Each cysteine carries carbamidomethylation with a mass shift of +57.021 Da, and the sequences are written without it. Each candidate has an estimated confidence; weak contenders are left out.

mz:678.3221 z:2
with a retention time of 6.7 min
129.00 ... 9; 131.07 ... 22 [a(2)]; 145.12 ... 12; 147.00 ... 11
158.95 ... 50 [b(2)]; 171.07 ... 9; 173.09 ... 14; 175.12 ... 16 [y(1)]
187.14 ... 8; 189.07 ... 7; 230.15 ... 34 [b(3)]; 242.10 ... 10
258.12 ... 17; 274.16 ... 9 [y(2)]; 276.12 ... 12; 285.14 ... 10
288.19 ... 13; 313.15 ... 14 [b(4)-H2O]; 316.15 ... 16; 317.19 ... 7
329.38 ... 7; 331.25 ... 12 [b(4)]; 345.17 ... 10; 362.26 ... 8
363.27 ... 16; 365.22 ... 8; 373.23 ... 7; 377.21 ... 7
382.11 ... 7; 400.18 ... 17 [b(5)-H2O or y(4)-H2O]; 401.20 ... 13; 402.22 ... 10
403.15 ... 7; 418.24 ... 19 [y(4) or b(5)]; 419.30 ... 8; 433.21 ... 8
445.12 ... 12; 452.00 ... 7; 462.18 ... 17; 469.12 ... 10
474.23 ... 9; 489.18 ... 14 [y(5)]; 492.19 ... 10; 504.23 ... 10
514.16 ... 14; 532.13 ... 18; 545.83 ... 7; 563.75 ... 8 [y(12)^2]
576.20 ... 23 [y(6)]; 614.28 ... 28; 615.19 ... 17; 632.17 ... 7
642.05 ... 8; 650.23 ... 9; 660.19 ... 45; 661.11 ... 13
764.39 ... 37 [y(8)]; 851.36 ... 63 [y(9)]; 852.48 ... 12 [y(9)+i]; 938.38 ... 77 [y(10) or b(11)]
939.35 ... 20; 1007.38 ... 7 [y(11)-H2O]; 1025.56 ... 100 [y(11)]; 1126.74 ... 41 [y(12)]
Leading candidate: SAATSSSSTSAGSVR, probability 0.99
Formula: C51H90N18O25
Theoretical neutral mass: 1354.6325 Da
Mass error: -2.1 ppm
Explained intensity: 52%
Backbone bonds with an ion: 9 of 14
Protein: Protein furry homolog-like (FRYL, O94915)
Taxon: Homo sapiens
Measured neutral mass: 1354.630 Da
Cleavage: one end was not made by the enzyme
Order not shown by the fragments: S1-A2, S8-T9, A11-S13

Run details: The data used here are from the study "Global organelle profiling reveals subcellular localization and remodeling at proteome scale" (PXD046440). Organisms in this study: Homo sapiens and Human coronavirus OC43. Recorded for this sample: strain: HEK293; material: cells. The enzyme used for digestion was trypsin. Which instrument and fragmentation? Orbitrap Fusion Lumos and HCD. MS2 resolution: low (0.5 m/z tolerance).